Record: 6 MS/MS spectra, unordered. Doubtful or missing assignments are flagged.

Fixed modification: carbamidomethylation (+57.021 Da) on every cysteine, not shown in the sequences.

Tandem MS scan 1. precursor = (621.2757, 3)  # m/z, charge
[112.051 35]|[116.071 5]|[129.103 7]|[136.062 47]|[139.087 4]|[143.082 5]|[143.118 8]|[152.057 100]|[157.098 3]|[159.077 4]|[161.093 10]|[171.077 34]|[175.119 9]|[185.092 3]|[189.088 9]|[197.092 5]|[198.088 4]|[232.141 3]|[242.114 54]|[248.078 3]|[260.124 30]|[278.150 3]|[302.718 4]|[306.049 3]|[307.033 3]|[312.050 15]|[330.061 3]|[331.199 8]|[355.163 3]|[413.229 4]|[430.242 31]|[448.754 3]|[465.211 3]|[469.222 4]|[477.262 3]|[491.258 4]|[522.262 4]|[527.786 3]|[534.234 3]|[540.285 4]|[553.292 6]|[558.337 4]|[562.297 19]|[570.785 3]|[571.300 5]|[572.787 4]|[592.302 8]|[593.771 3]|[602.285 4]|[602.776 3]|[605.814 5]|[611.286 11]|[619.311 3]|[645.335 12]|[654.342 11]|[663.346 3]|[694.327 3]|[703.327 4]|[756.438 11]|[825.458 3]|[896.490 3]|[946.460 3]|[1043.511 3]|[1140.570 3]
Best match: TSAVPSS[+79.9663]TGAS[+79.9663]PTKPSAR, about even / TSAVPS[+79.9663]STGAS[+79.9663]PTKPSAR, less likely
Same sequence; the site is what is uncertain.
Peaks accounted for for the leading candidate:
[112.051 35] [unknown]|[116.071 5] [unknown]|[129.103 7] [unknown]|[136.062 47] [unknown]|[139.087 4] [unknown]|[143.082 5] [unknown]|[143.118 8] [unknown]|[152.057 100] [unknown]|[157.098 3] [unknown]|[159.077 4] [unknown]|[161.093 10] [a2]|[171.077 34] [b2-H2O]|[175.119 9] [y1]|[185.092 3] [unknown]|[189.088 9] [b2]|[197.092 5] [unknown]|[198.088 4] [unknown]|[232.141 3] [unknown]|[242.114 54] [b3-H2O]|[248.078 3] [unknown]|[260.124 30] [b3]|[278.150 3] [unknown]|[302.718 4] [unknown]|[306.049 3] [unknown]|[307.033 3] [unknown]|[312.050 15] [unknown]|[330.061 3] [unknown]|[331.199 8] [unknown]|[355.163 3] [unknown]|[413.229 4] [y8-H3PO4(2+)]|[430.242 31] [y4]|[448.754 3] [y9-H3PO4(2+)]|[465.211 3] [unknown]|[469.222 4] [unknown]|[477.262 3] [y10-H3PO4(2+)]|[491.258 4] [unknown]|[522.262 4] [unknown]|[527.786 3] [y11-H3PO4(2+)]|[534.234 3] [unknown]|[540.285 4] [unknown]|[553.292 6] [unknown]|[558.337 4] [y5]|[562.297 19] [unknown]|[570.785 3] [unknown]|[571.300 5] [unknown]|[572.787 4] [unknown]|[592.302 8] [unknown]|[593.771 3] [unknown]|[602.285 4] [unknown]|[602.776 3] [unknown]|[605.814 5] [unknown]|[611.286 11] [y12-H3PO4(2+)]|[619.311 3] [unknown]|[645.335 12] [unknown]|[654.342 11] [unknown]|[663.346 3] [unknown]|[694.327 3] [unknown]|[703.327 4] [y14-H3PO4(2+)]|[756.438 11] [y7]|[825.458 3] [y8-H3PO4]|[896.490 3] [y9-H3PO4]|[946.460 3] [unknown]|[1043.511 3] [unknown]|[1140.570 3] [unknown]

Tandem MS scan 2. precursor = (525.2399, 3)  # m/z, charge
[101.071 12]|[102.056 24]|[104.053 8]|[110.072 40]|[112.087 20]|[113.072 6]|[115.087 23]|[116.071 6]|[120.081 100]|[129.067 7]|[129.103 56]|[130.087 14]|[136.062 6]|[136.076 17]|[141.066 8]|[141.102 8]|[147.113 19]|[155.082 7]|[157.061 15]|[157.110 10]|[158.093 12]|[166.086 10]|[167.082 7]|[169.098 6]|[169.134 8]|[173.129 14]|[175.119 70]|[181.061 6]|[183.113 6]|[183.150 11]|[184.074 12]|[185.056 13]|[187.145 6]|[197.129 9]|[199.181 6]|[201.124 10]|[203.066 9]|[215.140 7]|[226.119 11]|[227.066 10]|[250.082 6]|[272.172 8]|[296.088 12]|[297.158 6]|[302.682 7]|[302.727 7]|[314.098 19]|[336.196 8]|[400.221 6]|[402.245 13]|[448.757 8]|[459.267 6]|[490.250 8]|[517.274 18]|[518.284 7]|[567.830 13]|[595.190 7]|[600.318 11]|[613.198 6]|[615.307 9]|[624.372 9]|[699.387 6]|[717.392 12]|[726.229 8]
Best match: RSS[+79.9663]DSMLSIDLNR, about even / RS[+79.9663]SDSMLSIDLNR, less likely / RSSDS[+79.9663]MLSIDLNR, less likely
Same sequence; the site is what is uncertain.
Peaks accounted for for the leading candidate:
[101.071 12] [unknown]|[102.056 24] [unknown]|[104.053 8] [imm. M]|[110.072 40] [unknown]|[112.087 20] [imm. R-NH3]|[113.072 6] [unknown]|[115.087 23] [unknown]|[116.071 6] [unknown]|[120.081 100] [unknown]|[129.067 7] [unknown]|[129.103 56] [unknown]|[130.087 14] [unknown]|[136.062 6] [unknown]|[136.076 17] [unknown]|[141.066 8] [unknown]|[141.102 8] [unknown]|[147.113 19] [unknown]|[155.082 7] [unknown]|[157.061 15] [unknown]|[157.110 10] [y1-H2O]|[158.093 12] [y1-NH3]|[166.086 10] [unknown]|[167.082 7] [unknown]|[169.098 6] [unknown]|[169.134 8] [unknown]|[173.129 14] [unknown]|[175.119 70] [y1]|[181.061 6] [unknown]|[183.113 6] [unknown]|[183.150 11] [unknown]|[184.074 12] [unknown]|[185.056 13] [unknown]|[187.145 6] [unknown]|[197.129 9] [unknown]|[199.181 6] [unknown]|[201.124 10] [unknown]|[203.066 9] [unknown]|[215.140 7] [unknown]|[226.119 11] [unknown]|[227.066 10] [unknown]|[250.082 6] [unknown]|[272.172 8] [unknown]|[296.088 12] [unknown]|[297.158 6] [unknown]|[302.682 7] [unknown]|[302.727 7] [unknown]|[314.098 19] [unknown]|[336.196 8] [unknown]|[400.221 6] [unknown]|[402.245 13] [y3]|[448.757 8] [unknown]|[459.267 6] [unknown]|[490.250 8] [unknown]|[517.274 18] [y4]|[518.284 7] [unknown]|[567.830 13] [unknown]|[595.190 7] [b5-H2O]|[600.318 11] [unknown]|[613.198 6] [b5]|[615.307 9] [unknown]|[624.372 9] [unknown]|[699.387 6] [y6-H2O]|[717.392 12] [y6]|[726.229 8] [b6-H2O]

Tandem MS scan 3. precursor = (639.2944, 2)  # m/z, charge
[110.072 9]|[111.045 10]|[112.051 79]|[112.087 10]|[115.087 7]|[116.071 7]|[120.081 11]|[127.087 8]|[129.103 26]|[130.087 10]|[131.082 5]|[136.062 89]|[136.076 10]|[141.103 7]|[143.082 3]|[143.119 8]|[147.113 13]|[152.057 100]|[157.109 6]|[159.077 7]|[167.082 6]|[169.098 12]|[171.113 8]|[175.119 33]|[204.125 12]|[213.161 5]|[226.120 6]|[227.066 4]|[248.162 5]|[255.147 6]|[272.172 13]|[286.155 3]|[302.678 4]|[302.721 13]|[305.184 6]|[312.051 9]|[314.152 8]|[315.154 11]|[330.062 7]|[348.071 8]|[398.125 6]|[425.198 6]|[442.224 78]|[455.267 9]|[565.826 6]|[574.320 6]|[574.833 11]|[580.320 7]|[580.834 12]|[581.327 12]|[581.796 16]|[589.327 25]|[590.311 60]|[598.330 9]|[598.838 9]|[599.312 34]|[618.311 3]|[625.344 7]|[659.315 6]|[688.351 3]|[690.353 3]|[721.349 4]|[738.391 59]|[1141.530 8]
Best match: RAMT[+79.9663]PPPSGQR, about even
Peaks accounted for:
[110.072 9] [unknown]|[111.045 10] [unknown]|[112.051 79] [unknown]|[112.087 10] [imm. R-NH3]|[115.087 7] [unknown]|[116.071 7] [unknown]|[120.081 11] [unknown]|[127.087 8] [unknown]|[129.103 26] [unknown]|[130.087 10] [unknown]|[131.082 5] [unknown]|[136.062 89] [unknown]|[136.076 10] [unknown]|[141.103 7] [unknown]|[143.082 3] [unknown]|[143.119 8] [unknown]|[147.113 13] [unknown]|[152.057 100] [unknown]|[157.109 6] [y1-H2O]|[159.077 7] [unknown]|[167.082 6] [unknown]|[169.098 12] [unknown]|[171.113 8] [unknown]|[175.119 33] [y1]|[204.125 12] [unknown]|[213.161 5] [unknown]|[226.120 6] [unknown]|[227.066 4] [unknown]|[248.162 5] [unknown]|[255.147 6] [unknown]|[272.172 13] [unknown]|[286.155 3] [y2-NH3]|[302.678 4] [unknown]|[302.721 13] [unknown]|[305.184 6] [unknown]|[312.051 9] [unknown]|[314.152 8] [unknown]|[315.154 11] [unknown]|[330.062 7] [unknown]|[348.071 8] [unknown]|[398.125 6] [unknown]|[425.198 6] [unknown]|[442.224 78] [b4-H3PO4]|[455.267 9] [unknown]|[565.826 6] [unknown]|[574.320 6] [unknown]|[574.833 11] [unknown]|[580.320 7] [unknown]|[580.834 12] [unknown]|[581.327 12] [unknown]|[581.796 16] [unknown]|[589.327 25] [unknown]|[590.311 60] [precursor-H3PO4(2+)]|[598.330 9] [unknown]|[598.838 9] [unknown]|[599.312 34] [unknown]|[618.311 3] [unknown]|[625.344 7] [unknown]|[659.315 6] [unknown]|[688.351 3] [unknown]|[690.353 3] [unknown]|[721.349 4] [y7-NH3]|[738.391 59] [y7]|[1141.530 8] [unknown]

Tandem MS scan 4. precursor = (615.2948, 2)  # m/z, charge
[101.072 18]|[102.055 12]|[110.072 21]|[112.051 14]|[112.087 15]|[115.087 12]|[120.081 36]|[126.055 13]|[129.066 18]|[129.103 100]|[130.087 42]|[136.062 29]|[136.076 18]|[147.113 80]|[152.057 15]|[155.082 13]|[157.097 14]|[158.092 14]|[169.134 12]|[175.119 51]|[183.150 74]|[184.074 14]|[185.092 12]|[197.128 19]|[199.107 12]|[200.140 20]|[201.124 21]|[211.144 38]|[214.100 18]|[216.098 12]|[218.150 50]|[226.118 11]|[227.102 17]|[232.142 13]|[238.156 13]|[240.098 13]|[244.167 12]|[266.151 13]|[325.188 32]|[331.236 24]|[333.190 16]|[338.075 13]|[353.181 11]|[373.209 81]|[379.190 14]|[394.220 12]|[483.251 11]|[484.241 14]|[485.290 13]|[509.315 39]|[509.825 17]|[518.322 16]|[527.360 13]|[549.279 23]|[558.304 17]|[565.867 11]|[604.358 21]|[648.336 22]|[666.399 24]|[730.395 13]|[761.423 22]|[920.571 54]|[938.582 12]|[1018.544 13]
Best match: S[+79.9663]STLIFQPEK, about even / SS[+79.9663]TLIFQPEK, less likely / SST[+79.9663]LIFQPEK, less likely
Same sequence; the site is what is uncertain.
Peaks accounted for for the leading candidate:
[101.072 18] [imm. Q]|[102.055 12] [imm. E]|[110.072 21] [unknown]|[112.051 14] [unknown]|[112.087 15] [unknown]|[115.087 12] [unknown]|[120.081 36] [imm. F]|[126.055 13] [unknown]|[129.066 18] [unknown]|[129.103 100] [y1-H2O]|[130.087 42] [y1-NH3]|[136.062 29] [unknown]|[136.076 18] [unknown]|[147.113 80] [y1]|[152.057 15] [unknown]|[155.082 13] [unknown]|[157.097 14] [unknown]|[158.092 14] [unknown]|[169.134 12] [unknown]|[175.119 51] [unknown]|[183.150 74] [unknown]|[184.074 14] [unknown]|[185.092 12] [unknown]|[197.128 19] [unknown]|[199.107 12] [unknown]|[200.140 20] [unknown]|[201.124 21] [unknown]|[211.144 38] [unknown]|[214.100 18] [unknown]|[216.098 12] [unknown]|[218.150 50] [unknown]|[226.118 11] [unknown]|[227.102 17] [unknown]|[232.142 13] [unknown]|[238.156 13] [unknown]|[240.098 13] [unknown]|[244.167 12] [unknown]|[266.151 13] [unknown]|[325.188 32] [unknown]|[331.236 24] [unknown]|[333.190 16] [unknown]|[338.075 13] [b3-H2O]|[353.181 11] [unknown]|[373.209 81] [y3]|[379.190 14] [unknown]|[394.220 12] [unknown]|[483.251 11] [y4-H2O]|[484.241 14] [y4-NH3]|[485.290 13] [unknown]|[509.315 39] [unknown]|[509.825 17] [unknown]|[518.322 16] [unknown]|[527.360 13] [unknown]|[549.279 23] [unknown]|[558.304 17] [unknown]|[565.867 11] [unknown]|[604.358 21] [unknown]|[648.336 22] [y5]|[666.399 24] [unknown]|[730.395 13] [unknown]|[761.423 22] [y6]|[920.571 54] [unknown]|[938.582 12] [unknown]|[1018.544 13] [unknown]

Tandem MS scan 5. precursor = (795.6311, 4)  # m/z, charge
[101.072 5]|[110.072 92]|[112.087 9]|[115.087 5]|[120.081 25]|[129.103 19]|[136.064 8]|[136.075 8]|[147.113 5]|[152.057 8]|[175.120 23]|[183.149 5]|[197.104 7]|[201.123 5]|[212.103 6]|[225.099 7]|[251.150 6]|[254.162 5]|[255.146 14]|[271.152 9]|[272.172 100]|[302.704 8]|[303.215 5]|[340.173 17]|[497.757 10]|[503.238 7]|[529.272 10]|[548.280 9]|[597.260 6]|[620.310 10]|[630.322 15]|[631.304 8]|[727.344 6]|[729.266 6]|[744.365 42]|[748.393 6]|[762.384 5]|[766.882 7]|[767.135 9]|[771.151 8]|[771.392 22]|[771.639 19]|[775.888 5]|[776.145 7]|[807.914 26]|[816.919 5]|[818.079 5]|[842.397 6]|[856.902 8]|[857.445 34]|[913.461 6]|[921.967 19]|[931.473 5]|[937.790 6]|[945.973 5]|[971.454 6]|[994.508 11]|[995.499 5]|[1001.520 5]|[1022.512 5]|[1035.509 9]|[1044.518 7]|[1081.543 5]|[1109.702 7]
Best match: RNS[+79.9663]YQPNPRPPPLDLDGTSHLNTGAEPR, almost certain
Peaks accounted for:
[101.072 5] [imm. Q]|[110.072 92] [imm. H]|[112.087 9] [imm. R-NH3]|[115.087 5] [unknown]|[120.081 25] [unknown]|[129.103 19] [unknown]|[136.064 8] [unknown]|[136.075 8] [imm. Y]|[147.113 5] [unknown]|[152.057 8] [unknown]|[175.120 23] [y1]|[183.149 5] [unknown]|[197.104 7] [SH-CO internal]|[201.123 5] [unknown]|[212.103 6] [PN internal]|[225.099 7] [SH internal]|[251.150 6] [HL internal]|[254.162 5] [y2-H2O]|[255.146 14] [y2-NH3]|[271.152 9] [b2]|[272.172 100] [y2]|[302.704 8] [unknown]|[303.215 5] [unknown]|[340.173 17] [b3-H3PO4]|[497.757 10] [y9(2+)]|[503.238 7] [b4-H3PO4]|[529.272 10] [y5]|[548.280 9] [b9-H3PO4(2+)]|[597.260 6] [b9(2+)]|[620.310 10] [y12(2+)]|[630.322 15] [y6]|[631.304 8] [b5-H3PO4]|[727.344 6] [y7-NH3]|[729.266 6] [b5]|[744.365 42] [y7]|[748.393 6] [unknown]|[762.384 5] [unknown]|[766.882 7] [unknown]|[767.135 9] [unknown]|[771.151 8] [unknown]|[771.392 22] [unknown]|[771.639 19] [unknown]|[775.888 5] [unknown]|[776.145 7] [unknown]|[807.914 26] [b14-H3PO4(2+)]|[816.919 5] [unknown]|[818.079 5] [unknown]|[842.397 6] [b7-H3PO4]|[856.902 8] [b14(2+)]|[857.445 34] [y8]|[913.461 6] [unknown]|[921.967 19] [b16-H3PO4(2+)]|[931.473 5] [unknown]|[937.790 6] [unknown]|[945.973 5] [unknown]|[971.454 6] [unknown]|[994.508 11] [y9]|[995.499 5] [unknown]|[1001.520 5] [unknown]|[1022.512 5] [unknown]|[1035.509 9] [unknown]|[1044.518 7] [b19-H3PO4(2+)]|[1081.543 5] [y10]|[1109.702 7] [unknown]

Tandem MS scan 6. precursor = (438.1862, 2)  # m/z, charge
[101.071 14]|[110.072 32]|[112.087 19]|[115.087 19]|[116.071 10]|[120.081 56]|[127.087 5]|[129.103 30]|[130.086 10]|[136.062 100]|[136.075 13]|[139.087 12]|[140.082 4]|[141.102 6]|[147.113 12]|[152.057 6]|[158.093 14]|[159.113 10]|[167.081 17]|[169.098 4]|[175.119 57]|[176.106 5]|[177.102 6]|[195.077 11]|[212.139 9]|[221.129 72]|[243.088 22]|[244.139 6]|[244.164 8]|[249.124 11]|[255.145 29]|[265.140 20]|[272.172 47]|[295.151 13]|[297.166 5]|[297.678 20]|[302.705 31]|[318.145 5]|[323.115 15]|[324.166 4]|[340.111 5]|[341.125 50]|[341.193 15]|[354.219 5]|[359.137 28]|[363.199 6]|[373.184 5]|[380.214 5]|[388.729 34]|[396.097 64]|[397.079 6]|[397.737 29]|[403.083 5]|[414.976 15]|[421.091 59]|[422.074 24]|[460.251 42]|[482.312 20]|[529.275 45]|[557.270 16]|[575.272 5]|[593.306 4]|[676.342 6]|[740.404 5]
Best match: TFS[+79.9663]PTSR, almost certain
Peaks accounted for:
[101.071 14] [unknown]|[110.072 32] [unknown]|[112.087 19] [imm. R-NH3]|[115.087 19] [unknown]|[116.071 10] [unknown]|[120.081 56] [imm. F]|[127.087 5] [unknown]|[129.103 30] [unknown]|[130.086 10] [unknown]|[136.062 100] [unknown]|[136.075 13] [unknown]|[139.087 12] [unknown]|[140.082 4] [unknown]|[141.102 6] [unknown]|[147.113 12] [unknown]|[152.057 6] [unknown]|[158.093 14] [y1-NH3]|[159.113 10] [unknown]|[167.081 17] [unknown]|[169.098 4] [unknown]|[175.119 57] [y1]|[176.106 5] [unknown]|[177.102 6] [unknown]|[195.077 11] [unknown]|[212.139 9] [unknown]|[221.129 72] [a2]|[243.088 22] [unknown]|[244.139 6] [y2-H2O]|[244.164 8] [unknown]|[249.124 11] [b2]|[255.145 29] [unknown]|[265.140 20] [y5-H3PO4(2+)]|[272.172 47] [unknown]|[295.151 13] [unknown]|[297.166 5] [unknown]|[297.678 20] [unknown]|[302.705 31] [unknown]|[318.145 5] [b3-H3PO4]|[323.115 15] [unknown]|[324.166 4] [unknown]|[340.111 5] [unknown]|[341.125 50] [unknown]|[341.193 15] [unknown]|[354.219 5] [unknown]|[359.137 28] [unknown]|[363.199 6] [y3]|[373.184 5] [unknown]|[380.214 5] [unknown]|[388.729 34] [unknown]|[396.097 64] [unknown]|[397.079 6] [unknown]|[397.737 29] [unknown]|[403.083 5] [unknown]|[414.976 15] [unknown]|[421.091 59] [unknown]|[422.074 24] [unknown]|[460.251 42] [y4]|[482.312 20] [unknown]|[529.275 45] [y5-H3PO4]|[557.270 16] [unknown]|[575.272 5] [unknown]|[593.306 4] [unknown]|[676.342 6] [y6-H3PO4]|[740.404 5] [unknown]

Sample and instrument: This sample is of Neurospora crassa origin. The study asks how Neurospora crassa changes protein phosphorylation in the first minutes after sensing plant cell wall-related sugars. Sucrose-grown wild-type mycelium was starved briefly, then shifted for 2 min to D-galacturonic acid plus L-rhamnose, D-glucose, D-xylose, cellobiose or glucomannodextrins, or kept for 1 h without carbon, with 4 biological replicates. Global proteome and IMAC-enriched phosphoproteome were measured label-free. Enzyme used for proteolysis: trypsin. Analysis was carried out on Q Exactive.